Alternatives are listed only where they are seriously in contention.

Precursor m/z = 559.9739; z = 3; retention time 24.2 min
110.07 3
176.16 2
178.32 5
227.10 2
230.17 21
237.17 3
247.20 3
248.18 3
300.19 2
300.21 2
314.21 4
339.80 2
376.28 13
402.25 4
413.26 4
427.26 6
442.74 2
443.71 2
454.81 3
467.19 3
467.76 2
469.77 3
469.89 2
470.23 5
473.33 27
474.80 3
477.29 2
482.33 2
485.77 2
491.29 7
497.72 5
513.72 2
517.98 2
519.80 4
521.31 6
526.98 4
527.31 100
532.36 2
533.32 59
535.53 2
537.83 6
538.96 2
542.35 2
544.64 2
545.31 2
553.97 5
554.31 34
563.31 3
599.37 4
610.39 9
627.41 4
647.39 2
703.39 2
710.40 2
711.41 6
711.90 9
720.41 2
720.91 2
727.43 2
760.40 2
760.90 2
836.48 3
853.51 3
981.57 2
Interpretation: (tmt)-RLQPEQGS(ph)PK(tmt) (99%)
Chemical formula: C64[13C]8H123N18[15N]2O23P; Explained intensity: 51%; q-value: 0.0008; Protein: Apoptotic chromatin condensation inducer in the nucleus (Acin1, Q9JIX8); Organism: Mus musculus; Observed mass: 1676.900 Da; Residues whose order the peaks leave open: R1-Q3, P4-E5
Assigned peaks:
- 376.28: y1
- 473.33: y2
- 237.17: y2 2+
- 627.41: b3
- 314.21: b3 2+
- 853.51: b5
- 427.26: b5 2+
- 981.57: b6
- 491.29: b6 2+
- 519.80: b7 2+
- 542.35: y3-H3PO4
- 599.37: y4-H3PO4
- 300.19: y4-H3PO4 2+
- 727.43: y5-H3PO4
- 482.33: b2-NH3
- 610.39: b3-NH3
- 836.48: b5-NH3
- 527.31: prec-H3PO4 3+
- 553.97: prec-H2O 3+
- 227.10: int PE
- 230.17: cleaved tag

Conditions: The biological material was derived from Mus musculus. Conditions of this sample: strain: C57BL/6J; material: quadriceps muscle; extract: TiO2 phosphopeptide enrichment (acetyl-lysine flow-through); sex: female; mixed groups: young, aged, aged + Corylin, pooled reference. The protein sample was treated with trypsin for digestion. These spectra were measured on Orbitrap Fusion Lumos.